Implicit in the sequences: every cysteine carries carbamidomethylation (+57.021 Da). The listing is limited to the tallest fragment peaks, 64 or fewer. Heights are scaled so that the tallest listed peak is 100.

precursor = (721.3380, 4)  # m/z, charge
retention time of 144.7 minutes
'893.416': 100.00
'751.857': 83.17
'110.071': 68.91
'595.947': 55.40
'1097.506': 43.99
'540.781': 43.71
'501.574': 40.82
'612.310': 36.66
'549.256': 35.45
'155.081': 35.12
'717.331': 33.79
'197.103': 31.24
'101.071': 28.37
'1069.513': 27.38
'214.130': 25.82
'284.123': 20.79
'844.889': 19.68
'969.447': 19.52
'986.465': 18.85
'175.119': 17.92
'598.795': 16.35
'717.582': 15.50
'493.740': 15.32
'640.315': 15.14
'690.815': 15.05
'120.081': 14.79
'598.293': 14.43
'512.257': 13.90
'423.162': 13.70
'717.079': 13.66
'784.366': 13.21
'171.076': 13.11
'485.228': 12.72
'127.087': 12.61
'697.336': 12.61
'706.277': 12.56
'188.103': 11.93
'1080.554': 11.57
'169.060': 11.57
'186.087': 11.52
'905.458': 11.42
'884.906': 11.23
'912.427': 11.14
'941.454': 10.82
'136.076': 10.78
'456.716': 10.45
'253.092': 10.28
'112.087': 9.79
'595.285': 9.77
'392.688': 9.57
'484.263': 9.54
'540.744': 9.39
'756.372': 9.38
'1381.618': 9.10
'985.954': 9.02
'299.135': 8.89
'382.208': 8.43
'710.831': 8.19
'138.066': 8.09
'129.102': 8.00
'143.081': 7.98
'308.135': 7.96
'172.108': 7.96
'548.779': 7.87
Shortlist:
1. GRP(ox)GQQGSQGQPGEP(ox)GHDGTPGRP(ox)GPP(ox)GR | 60%
Neutral mass: 2881.323 Da
Peaks accounted for:
Imm-Q	101.07
Imm-H	110.07
Imm-R-NH3	112.09
int PG-CO	127.09
int P(ox)G-CO	143.08
int PG	155.08
int P(ox)G	171.08
y1	175.12
int GQ	186.09
b2-NH3	197.10
b2	214.13
int HD	253.09
int PGE	284.12
int P(ox)GQ	299.14
int P(ox)GH	308.14
b8^2+	392.69
int P(ox)GHD	423.16
b9^2+	456.72
a5	484.26
b10^2+	485.23
y15^3+	501.57
b5	512.26
b11-NH3^2+	540.74
y11^2+	540.78
b11^2+	549.26
y6-NH3	595.29
y18^3+	595.95
y12^2+	598.29
y12^2+ isotope	598.80
y6	612.31
b6	640.32
b14^2+	690.82
b7	697.34
precursor-NH3^4+	717.08
precursor-NH3^4+ isotope	717.33
precursor-NH3^4+ 2nd isotope	717.58
y15^2+	751.86
a8	756.37
b8	784.37
y17^2+	844.89
y18-NH3^2+	884.91
y18^2+	893.42
y9-NH3	905.46
b9	912.43
a10	941.45
b10	969.45
y20^2+	985.95
a11	1069.51
y11	1080.55
b11	1097.51

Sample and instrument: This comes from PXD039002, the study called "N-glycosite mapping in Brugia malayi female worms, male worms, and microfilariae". The origin of the sample is Brugia malayi. Experimental condition: material: whole worms; time: adult male; treatment: PNGase F deglycosylation in 18O water; extract: total tryptic peptides (no enrichment). The peptides result from digestion with trypsin. MS/MS acquired on Q Exactive.